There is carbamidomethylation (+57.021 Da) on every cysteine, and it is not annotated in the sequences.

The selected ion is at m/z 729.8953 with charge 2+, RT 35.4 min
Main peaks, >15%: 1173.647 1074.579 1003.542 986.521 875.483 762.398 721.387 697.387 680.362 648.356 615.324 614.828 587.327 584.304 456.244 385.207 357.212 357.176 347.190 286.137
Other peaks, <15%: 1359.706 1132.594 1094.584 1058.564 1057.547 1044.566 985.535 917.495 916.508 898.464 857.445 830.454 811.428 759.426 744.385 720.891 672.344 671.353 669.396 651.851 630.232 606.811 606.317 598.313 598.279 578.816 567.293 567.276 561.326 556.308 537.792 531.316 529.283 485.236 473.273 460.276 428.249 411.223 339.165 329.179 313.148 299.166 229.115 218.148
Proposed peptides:
  VGEVAQLNSTIEAK, 99%
Mods: none | Formula: C62H107N17O23 | Calculated monoisotopic mass: 1457.7726 Da | Backbone bonds with an ion: 12 of 13 | Protein match: Chromosome partition protein Smc (NEF87_004941, A0ABY6HYP9) | Location: 216-229 | Stretches of unproven order: A13-K14
Assignments: 218.15 y2 | 286.14 b3 | 329.18 y3-H2O | 347.19 y3 | 357.18 int. GEVA | 357.21 a4 | 385.21 b4 | 428.25 a5 | 456.24 b5 | 460.28 y4 | 529.28 y10-NH3^2+ | 537.79 y10^2+ | 556.31 a6 | 561.33 y5 | 567.28 b6-NH3 | 578.82 y11-NH3^2+ | 584.30 b6 | 587.33 y11^2+ | 648.36 y6 | 651.85 y12^2+ | 669.40 a7 | 671.35 y13-H2O^2+ | 680.36 y13^2+ | 697.39 b7 | 720.89 precursor-H2O^2+ | 721.39 precursor-NH3^2+ | 744.39 y7-H2O | 762.40 y7 | 811.43 b8 | 875.48 y8 | 898.46 b9 | 985.54 y9-H2O | 986.52 y9-NH3 | 1003.54 y9 | 1057.55 y10-NH3 | 1074.58 y10 | 1094.58 b11-H2O | 1173.65 y11 | 1359.71 y13
Further peaks fit a co-eluting peptide: DDPSQSANLLAEAK, charge 2, m/z 729.85; its peaks: 531.32 y5 | 630.23 b6 | 916.51 y9 | 1044.57 y10

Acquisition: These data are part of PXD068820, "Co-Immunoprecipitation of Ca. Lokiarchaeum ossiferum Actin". Source organism: Candidatus Lokiarchaeum ossiferum. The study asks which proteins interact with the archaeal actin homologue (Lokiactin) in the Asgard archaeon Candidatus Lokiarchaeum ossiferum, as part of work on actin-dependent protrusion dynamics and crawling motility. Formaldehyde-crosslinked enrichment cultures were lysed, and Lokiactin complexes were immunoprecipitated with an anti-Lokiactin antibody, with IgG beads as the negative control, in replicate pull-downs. The sample: material: formaldehyde-crosslinked cell lysate; treatment: anti-Lokiactin antibody pull-down; extract: immunoprecipitation, on-bead digest. The peptides result from digestion with trypsin. Data acquired on timsTOF HT.